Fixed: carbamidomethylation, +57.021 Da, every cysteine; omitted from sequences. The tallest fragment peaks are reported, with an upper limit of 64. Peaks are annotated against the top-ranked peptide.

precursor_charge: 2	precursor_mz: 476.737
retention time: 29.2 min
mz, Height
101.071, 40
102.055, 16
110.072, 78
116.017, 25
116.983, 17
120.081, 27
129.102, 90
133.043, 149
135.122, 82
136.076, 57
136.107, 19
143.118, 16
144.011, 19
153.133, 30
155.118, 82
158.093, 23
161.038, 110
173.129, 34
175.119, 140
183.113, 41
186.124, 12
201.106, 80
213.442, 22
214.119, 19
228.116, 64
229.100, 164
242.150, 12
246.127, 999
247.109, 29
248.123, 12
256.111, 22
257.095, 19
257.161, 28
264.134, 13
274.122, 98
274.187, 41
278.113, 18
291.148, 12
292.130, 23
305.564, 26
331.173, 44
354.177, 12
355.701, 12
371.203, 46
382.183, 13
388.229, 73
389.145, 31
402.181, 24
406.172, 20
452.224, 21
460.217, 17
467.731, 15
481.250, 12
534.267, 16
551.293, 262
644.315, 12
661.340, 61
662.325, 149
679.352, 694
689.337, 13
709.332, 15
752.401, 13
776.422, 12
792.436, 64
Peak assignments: 101.07 [imm. Q]; 133.04 [a1+]; 136.08 [imm. Y]; 158.09 [y1-NH3+]; 175.12 [y1+]; 186.12 [internal NV-CO]; 214.12 [internal NV]; 242.15 [internal IQ]; 246.13 [a2+]; 256.11 [b2-H2O+]; 257.16 [y2-NH3+]; 264.13 [internal QY-CO]; 274.12 [b2+]; 274.19 [y2+]; 278.11 [internal YN]; 292.13 [internal QY]; 371.20 [y3-NH3+]; 388.23 [y3+]; 402.18 [b3+]; 406.17 [internal QYN]; 467.73 [p-H2O++]; 534.27 [y4-NH3+]; 551.29 [y4+]; 662.33 [y5-NH3+]; 679.35 [y5+]; 792.44 [y6+]
Sequence: CIQYNVR
Confidence: firm, 99%
Explained intensity: 69%
Bonds covered: 6 of 6
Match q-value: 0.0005
Measured neutral mass: 951.459 Da
Specificity: one end was not made by the enzyme

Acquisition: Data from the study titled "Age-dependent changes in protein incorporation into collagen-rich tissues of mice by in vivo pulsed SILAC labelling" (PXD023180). Origin (species): Mus musculus. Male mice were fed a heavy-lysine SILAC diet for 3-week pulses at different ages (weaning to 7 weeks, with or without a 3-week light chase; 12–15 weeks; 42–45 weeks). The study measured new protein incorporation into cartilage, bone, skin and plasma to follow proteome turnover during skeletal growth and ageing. The proteins underwent trypsin digestion. Frag. method: HCD.